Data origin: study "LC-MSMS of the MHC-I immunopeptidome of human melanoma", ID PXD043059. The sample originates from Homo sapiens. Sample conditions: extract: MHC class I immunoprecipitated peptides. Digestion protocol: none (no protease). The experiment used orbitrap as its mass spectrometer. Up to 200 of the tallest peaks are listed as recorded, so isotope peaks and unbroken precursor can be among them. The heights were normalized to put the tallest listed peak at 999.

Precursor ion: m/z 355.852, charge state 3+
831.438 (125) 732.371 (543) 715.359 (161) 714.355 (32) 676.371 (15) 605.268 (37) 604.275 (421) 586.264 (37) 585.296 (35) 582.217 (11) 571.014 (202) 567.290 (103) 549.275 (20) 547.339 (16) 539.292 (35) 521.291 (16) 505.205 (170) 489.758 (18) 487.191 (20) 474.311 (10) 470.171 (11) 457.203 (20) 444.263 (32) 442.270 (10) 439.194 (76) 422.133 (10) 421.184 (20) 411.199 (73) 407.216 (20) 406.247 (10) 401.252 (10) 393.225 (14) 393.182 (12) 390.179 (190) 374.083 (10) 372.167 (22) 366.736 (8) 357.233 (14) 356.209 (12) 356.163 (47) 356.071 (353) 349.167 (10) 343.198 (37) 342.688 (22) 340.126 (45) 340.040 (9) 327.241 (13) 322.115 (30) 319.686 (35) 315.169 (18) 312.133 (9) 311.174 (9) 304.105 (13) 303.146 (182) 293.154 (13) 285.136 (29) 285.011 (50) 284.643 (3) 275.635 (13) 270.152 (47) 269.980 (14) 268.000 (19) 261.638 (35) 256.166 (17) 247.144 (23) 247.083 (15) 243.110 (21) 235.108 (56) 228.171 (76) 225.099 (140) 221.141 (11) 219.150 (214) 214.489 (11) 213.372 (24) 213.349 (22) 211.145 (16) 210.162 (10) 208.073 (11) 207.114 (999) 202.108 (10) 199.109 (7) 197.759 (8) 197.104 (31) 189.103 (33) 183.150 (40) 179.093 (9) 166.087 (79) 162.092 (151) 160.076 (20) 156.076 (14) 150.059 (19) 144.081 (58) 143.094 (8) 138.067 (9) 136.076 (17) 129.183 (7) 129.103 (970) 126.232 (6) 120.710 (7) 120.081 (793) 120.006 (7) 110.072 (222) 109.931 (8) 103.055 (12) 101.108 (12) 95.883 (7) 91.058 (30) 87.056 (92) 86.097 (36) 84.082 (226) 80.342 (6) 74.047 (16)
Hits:
#1 SFVKVDSHF [99%]
Molecular formula: C50H72N12O14 | Theoretical neutral mass: 1064.5291 Da | Intensity explained: 60% | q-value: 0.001
Fragment ions: 166.087 [y1]; 303.146 [y2]; 390.179 [y3]; 505.205 [y4]; 604.275 [y5]; 732.371 [y6]; 831.438 [y7]; 489.758 [y8²⁺]; 235.108 [b2]; 676.371 [b6]; 285.136 [y2-H2O]; 372.167 [y3-H2O]; 487.191 [y4-H2O]; 586.264 [y5-H2O]; 714.355 [y6-H2O]; 407.216 [y7-H2O²⁺]; 444.263 [b4-H2O]; 207.114 [a2]; 197.104 [internal SH-CO]; 219.150 [internal FV-CO]; 225.099 [internal SH]; 228.171 [internal VK]; 247.144 [internal FV]; 322.115 [internal DSH-H2O]; 327.241 [internal VKV]; 340.126 [internal DSH]; 343.198 [internal KVD]; 439.194 [internal VDSH]; 442.270 [internal VKVD]; 474.311 [internal FVKV]; 84.082 [imm K-NH3]; 101.108 [imm K]; 110.072 [imm H]; 120.081 [imm F]